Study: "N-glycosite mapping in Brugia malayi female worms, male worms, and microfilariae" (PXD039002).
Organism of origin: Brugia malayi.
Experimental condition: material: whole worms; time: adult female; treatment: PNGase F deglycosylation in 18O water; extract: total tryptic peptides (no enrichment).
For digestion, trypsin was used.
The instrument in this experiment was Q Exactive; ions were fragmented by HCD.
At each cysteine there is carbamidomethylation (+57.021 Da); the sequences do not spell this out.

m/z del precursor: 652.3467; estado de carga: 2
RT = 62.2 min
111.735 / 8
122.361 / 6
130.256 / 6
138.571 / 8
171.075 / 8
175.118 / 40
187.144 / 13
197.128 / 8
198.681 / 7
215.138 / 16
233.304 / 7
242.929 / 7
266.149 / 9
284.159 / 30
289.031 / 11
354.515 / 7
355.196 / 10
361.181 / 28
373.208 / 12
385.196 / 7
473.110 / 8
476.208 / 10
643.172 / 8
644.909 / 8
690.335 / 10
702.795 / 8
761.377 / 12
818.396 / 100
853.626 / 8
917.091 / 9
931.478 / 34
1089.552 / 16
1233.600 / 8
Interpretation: LTSAIGAITDADR
Confidence: 99%
Modifications: none; Theoretical neutral mass: 1302.6779 Da; Mass error: +0.7 ppm; Intensity explained: 70%; Cleavages seen: 8 of 12; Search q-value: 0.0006; Protein's organism: Brugia malayi; Cleavage: one end was not made by the enzyme; Residues the ladder does not order: L1-T2, S3-A4, I8-T9, A11-D12
Identified fragments:
111.735 / 8 (none)
122.361 / 6 (none)
130.256 / 6 (none)
138.571 / 8 (none)
171.075 / 8 (none)
175.118 / 40 (y_1)
187.144 / 13 (a_2)
197.128 / 8 (b_2-H2O)
198.681 / 7 (none)
215.138 / 16 (b_2)
233.304 / 7 (none)
242.929 / 7 (none)
266.149 / 9 (none)
284.159 / 30 (b_3-H2O)
289.031 / 11 (none)
354.515 / 7 (none)
355.196 / 10 (b_4-H2O)
361.181 / 28 (y_3)
373.208 / 12 (b_4)
385.196 / 7 (none)
473.110 / 8 (none)
476.208 / 10 (y_4)
643.172 / 8 (none)
644.909 / 8 (none)
690.335 / 10 (y_6)
702.795 / 8 (none)
761.377 / 12 (y_7)
818.396 / 100 (y_8)
853.626 / 8 (none)
917.091 / 9 (none)
931.478 / 34 (y_9)
1089.552 / 16 (y_11)
1233.600 / 8 (none)